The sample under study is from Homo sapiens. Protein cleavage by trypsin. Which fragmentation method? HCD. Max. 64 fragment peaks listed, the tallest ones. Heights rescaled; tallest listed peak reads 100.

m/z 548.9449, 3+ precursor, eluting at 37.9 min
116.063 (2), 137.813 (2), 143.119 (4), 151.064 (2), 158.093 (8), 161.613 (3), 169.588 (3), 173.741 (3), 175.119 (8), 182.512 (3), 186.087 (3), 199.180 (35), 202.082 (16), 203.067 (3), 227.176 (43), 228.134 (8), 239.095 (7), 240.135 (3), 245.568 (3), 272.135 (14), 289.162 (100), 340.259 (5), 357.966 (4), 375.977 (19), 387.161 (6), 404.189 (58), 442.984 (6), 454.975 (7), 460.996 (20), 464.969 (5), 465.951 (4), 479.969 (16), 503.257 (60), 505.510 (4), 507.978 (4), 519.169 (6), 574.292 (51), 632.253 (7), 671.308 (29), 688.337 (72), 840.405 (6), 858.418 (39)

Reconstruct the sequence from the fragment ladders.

The precursor ion at m/z 548.9449 carries charge 3+, so its neutral mass is 1643.813 Da.

y fragments, read from the C-terminus, starting with one water and one proton (19.018):
y1 175.119: +156.101 = R
y2 289.162: +114.043 = N
y3 404.189: +115.027 = D
y4 503.257: +99.068 = V
y5 574.292: +71.035 = A
y6 688.337: +114.045 = N
MH+ - last y ion: 956.48 = a gap, not read here

In the b series, reading runs from the N-terminus and begins at a proton (1.007):
b2 227.176: +226.169 = tentatively L/I + L/I
b3 340.259: +113.083 = L/I
b 858.418: +518.159 = a gap, not read here

The complement of y 688.337 lies 99.07 from b 858.418: V

So far the sequence reads [226.169]L[518.159]VNAVDNR, with masses in place of the unread parts. L is written for L/I.

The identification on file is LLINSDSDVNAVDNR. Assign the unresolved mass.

Gap 226.169 -> LL (226.168)
Gap 518.159 -> NSDSD (518.161)
Whole peptide: calculated 1643.811 Da, measured 1643.813.

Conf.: 0.99
Peak labels: 289.162 = y_2, 688.337 = y_6, 503.257 = y_4, 404.189 = y_3, 574.292 = y_5, 227.176 = b_2, 858.418 = b_8, 199.180 = a_2, 671.308 = y_6-17, 202.082 = int. NS, 272.135 = y_2-17, 175.119 = y_1, 158.093 = y_1-17, 228.134 = int. IN, 840.405 = b_8-18, 387.161 = y_3-17, 340.259 = b_3, 186.087 = int. NA, 203.067 = int. SD